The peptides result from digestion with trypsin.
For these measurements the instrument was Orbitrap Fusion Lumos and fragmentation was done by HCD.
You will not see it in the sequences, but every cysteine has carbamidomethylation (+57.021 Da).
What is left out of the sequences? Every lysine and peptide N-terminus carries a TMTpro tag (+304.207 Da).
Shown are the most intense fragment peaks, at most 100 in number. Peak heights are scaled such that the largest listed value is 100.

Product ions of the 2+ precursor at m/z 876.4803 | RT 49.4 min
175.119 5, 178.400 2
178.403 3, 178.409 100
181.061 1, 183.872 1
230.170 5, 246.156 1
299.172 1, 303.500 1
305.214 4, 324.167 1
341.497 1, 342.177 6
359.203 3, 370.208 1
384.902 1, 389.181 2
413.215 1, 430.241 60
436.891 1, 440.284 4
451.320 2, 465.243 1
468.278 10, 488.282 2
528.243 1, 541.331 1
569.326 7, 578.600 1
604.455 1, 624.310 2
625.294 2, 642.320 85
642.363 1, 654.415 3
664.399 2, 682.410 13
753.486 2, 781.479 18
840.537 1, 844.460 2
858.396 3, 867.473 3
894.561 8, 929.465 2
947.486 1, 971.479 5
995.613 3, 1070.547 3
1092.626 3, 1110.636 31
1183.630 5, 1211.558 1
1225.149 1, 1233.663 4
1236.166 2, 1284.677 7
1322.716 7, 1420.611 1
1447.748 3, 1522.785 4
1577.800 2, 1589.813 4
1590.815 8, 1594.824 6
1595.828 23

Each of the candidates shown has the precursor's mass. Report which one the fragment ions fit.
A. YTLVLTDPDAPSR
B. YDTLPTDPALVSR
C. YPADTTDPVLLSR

YTLVLTDPDAPSR, listed as A.

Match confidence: 99%
Peak identities:
y1 175.119
intact tag 305.214
y3-NH3 342.177
y3 359.203
y4-NH3 413.215
y4 430.241
a1 440.284
b1 468.278
y5-NH3 528.243
a2 541.331
b2 569.326
y6-H2O 624.310
y6-NH3 625.294
y6 642.320
a3 654.415
b3-H2O 664.399
b3 682.410
a4 753.486
b4 781.479
y8 858.396
prec-H2O++ 867.473
b5 894.561
y9 971.479
b6 995.613
y10 1070.547
b7-H2O 1092.626
b7 1110.636
y11 1183.630
y12 1284.677
b9 1322.716